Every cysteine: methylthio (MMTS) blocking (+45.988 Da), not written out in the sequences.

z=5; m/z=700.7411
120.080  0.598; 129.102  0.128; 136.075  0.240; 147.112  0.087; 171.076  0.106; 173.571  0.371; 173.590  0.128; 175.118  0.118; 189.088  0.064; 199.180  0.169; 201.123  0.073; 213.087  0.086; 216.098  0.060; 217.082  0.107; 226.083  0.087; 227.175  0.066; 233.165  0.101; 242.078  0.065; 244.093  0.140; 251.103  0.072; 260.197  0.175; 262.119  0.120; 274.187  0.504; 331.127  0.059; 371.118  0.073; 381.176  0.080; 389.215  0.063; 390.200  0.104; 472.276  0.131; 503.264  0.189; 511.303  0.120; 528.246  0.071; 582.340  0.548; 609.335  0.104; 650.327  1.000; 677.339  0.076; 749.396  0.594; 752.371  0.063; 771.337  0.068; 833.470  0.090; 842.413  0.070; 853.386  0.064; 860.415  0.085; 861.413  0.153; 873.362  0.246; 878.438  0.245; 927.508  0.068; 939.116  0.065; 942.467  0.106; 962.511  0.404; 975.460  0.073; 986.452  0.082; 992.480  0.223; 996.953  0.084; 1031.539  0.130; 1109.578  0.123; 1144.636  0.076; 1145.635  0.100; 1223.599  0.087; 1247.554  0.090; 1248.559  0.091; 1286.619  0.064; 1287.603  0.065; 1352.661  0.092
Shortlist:
* LLQDSGAPDGTLNIIHGQHDAVNFICDHPDIK (prob. 90%)
Molecular formula: C151H235N43O49S2
Precursor error: +0.9 ppm
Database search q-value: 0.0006
Protein match: Methylmalonate-semialdehyde/malonate-semialdehyde dehydrogenase [acylating], mitochondrial (Aldh6a1, Q9EQ20)
Location: 224-255
Organism: Mus musculus
Order not fixed by the main ion series: Q3-A7, P8-V22, N23-I25, C26-D27, P29-D30
Peaks accounted for: 120.080 [Imm-F]; 129.102 [y1-H2O]; 147.112 [y1]; 199.180 [a2]; 227.175 [b2]; 260.197 [y2]; 472.276 [y4]; 609.335 [y5]; 873.362 [y7]; 939.116 [y25 3+]; 1247.554 [y10]; 1248.559 [y10 isotope]

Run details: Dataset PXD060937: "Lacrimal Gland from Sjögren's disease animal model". This one is from Mus musculus. Experimental condition: material: lacrimal gland; strain: NOR/LtJ (NOD-derived); health: Sjögren's disease model (dry eye); time: 38 weeks of age; extract: urea lysate, S-Trap tryptic digest. Digested with trypsin. Which instrument and fragmentation? Orbitrap Fusion ETD and HCD.